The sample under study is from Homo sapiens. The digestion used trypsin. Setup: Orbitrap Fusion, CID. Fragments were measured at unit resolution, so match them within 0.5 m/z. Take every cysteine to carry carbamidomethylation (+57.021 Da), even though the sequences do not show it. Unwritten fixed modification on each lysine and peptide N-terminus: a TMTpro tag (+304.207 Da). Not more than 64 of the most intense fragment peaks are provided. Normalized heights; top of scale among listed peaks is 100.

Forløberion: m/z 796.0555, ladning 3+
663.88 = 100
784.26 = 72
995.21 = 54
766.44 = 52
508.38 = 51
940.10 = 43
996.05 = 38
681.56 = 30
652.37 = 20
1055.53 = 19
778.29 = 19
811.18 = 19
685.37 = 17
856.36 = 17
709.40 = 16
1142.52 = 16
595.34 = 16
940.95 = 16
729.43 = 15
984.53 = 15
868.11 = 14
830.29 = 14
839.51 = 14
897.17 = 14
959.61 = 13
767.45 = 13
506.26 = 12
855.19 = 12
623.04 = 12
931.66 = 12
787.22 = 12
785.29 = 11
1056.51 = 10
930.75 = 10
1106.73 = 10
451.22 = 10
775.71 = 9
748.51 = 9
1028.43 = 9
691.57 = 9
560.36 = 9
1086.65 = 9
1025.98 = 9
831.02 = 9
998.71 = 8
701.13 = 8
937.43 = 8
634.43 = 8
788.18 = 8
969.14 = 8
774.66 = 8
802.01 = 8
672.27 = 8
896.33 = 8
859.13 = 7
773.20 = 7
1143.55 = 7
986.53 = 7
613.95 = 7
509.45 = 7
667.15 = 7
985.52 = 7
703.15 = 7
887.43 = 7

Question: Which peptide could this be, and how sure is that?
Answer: SYGGGEEASGSGGGYGGGSGK
How sure: 99%

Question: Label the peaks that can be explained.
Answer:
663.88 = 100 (?)
784.26 = 72 (?)
995.21 = 54 (?)
766.44 = 52 (y(6))
508.38 = 51 (y(2))
940.10 = 43 (b(19)²⁺)
996.05 = 38 (?)
681.56 = 30 (?)
652.37 = 20 (y(4))
1055.53 = 19 (b(8))
778.29 = 19 (?)
811.18 = 19 (?)
685.37 = 17 (?)
856.36 = 17 (?)
709.40 = 16 (y(5))
1142.52 = 16 (b(9))
595.34 = 16 (y(3))
940.95 = 16 (?)
729.43 = 15 (b(14)²⁺)
984.53 = 15 (b(7))
868.11 = 14 (b(17)²⁺)
830.29 = 14 (?)
839.51 = 14 (b(16)²⁺)
897.17 = 14 (?)
959.61 = 13 (?)
767.45 = 13 (y(6) 13C)
506.26 = 12 (?)
855.19 = 12 (?)
623.04 = 12 (y(12)²⁺)
931.66 = 12 (?)
787.22 = 12 (?)
785.29 = 11 (?)
1056.51 = 10 (b(8) 13C)
930.75 = 10 (?)
1106.73 = 10 (?)
451.22 = 10 (y(1))
775.71 = 9 (?)
748.51 = 9 (?)
1028.43 = 9 (?)
691.57 = 9 (?)
560.36 = 9 (?)
1086.65 = 9 (?)
1025.98 = 9 (?)
831.02 = 9 (y(16)²⁺)
998.71 = 8 (?)
701.13 = 8 (?)
937.43 = 8 (?)
634.43 = 8 (y(4)-H2O)
788.18 = 8 (?)
969.14 = 8 (?)
774.66 = 8 (?)
802.01 = 8 (b(15)-H2O²⁺)
672.27 = 8 (b(12)²⁺)
896.33 = 8 (b(18)²⁺)
859.13 = 7 (?)
773.20 = 7 (?)
1143.55 = 7 (b(9) 13C)
986.53 = 7 (y(8))
613.95 = 7 (y(12)-H2O²⁺)
509.45 = 7 (y(2) 13C)
667.15 = 7 (?)
985.52 = 7 (b(7) 13C)
703.15 = 7 (?)
887.43 = 7 (b(18)-H2O²⁺)

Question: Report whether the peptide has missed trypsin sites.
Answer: There are none.